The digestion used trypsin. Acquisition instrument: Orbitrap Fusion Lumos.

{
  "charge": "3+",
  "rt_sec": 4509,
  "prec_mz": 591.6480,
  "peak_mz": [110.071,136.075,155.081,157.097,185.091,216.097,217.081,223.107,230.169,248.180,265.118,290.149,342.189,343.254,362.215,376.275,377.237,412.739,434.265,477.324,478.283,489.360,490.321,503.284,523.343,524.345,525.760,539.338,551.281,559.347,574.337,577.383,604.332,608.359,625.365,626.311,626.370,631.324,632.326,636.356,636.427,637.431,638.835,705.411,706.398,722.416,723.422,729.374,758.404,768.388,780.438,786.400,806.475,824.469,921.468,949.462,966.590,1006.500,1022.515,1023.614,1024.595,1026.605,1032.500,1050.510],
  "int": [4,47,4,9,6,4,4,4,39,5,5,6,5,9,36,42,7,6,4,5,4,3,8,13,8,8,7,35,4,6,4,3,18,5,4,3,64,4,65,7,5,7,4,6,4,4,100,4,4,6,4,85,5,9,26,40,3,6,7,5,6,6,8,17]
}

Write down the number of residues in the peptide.
11 residues.

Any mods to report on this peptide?
Yes. To report: a TMT 6/10/11-plex tag on the N-terminus, carbamidomethylation on C2 and a TMT 6/10/11-plex tag on K11.

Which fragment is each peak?
y1+ at 376.275, y2+ at 539.338, y3+ at 626.370, y4+ at 723.422, y4++ at 362.215, y5+ at 824.469, y5++ at 412.739, b1+ at 343.254, b2+ at 503.284, b3+ at 632.326, b4+ at 729.374, b5+ at 786.400, b6+ at 949.462, b7+ at 1050.510, y3-H2O+ at 608.359, y4-H2O+ at 705.411, y4-NH3+ at 706.398, b5-H2O+ at 768.388, b7-H2O+ at 1032.500, a3+ at 604.332, a5+ at 758.404, a6+ at 921.468, a7+ at 1022.515, internal PG at 155.081, internal PS-CO at 157.097, internal PS at 185.091, internal YT at 265.118, Imm-Y at 136.075, intact tag at 230.169

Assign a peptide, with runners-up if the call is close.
{"[TMT6plex]-IC[Carbamidomethyl]EPGYTPSYK[TMT6plex]": "high"}

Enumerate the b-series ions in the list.
b1, b2, b3, b4, b5, b6 and b7.